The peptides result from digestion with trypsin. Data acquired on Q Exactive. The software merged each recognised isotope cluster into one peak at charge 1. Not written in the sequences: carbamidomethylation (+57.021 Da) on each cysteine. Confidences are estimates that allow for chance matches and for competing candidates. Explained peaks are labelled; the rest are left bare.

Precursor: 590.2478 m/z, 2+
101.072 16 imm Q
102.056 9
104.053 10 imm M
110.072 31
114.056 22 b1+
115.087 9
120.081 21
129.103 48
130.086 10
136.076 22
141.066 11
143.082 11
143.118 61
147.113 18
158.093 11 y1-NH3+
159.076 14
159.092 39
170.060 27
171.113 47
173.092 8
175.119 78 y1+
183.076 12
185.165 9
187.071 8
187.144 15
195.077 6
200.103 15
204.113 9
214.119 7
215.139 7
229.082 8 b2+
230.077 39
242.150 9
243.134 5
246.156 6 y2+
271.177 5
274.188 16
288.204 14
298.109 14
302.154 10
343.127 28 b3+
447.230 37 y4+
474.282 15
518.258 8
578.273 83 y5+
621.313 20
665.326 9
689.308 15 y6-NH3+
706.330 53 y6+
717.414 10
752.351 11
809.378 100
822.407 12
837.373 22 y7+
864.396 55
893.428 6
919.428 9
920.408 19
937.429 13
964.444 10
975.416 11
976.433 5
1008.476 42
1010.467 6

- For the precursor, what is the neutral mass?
  Subtract 1.00728 from the m/z and multiply the result by 2: 1178.481 Da.

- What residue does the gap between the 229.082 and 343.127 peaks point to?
  The spacing comes out at 114.045. That corresponds to asparagine (N), residue mass 114.043.

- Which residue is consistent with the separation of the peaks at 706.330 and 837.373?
  The gap amounts to 131.043; the matching residue is methionine (M) at residue mass 131.040.

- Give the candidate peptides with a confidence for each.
  1. (ac)-ADNMQMSNAR	secure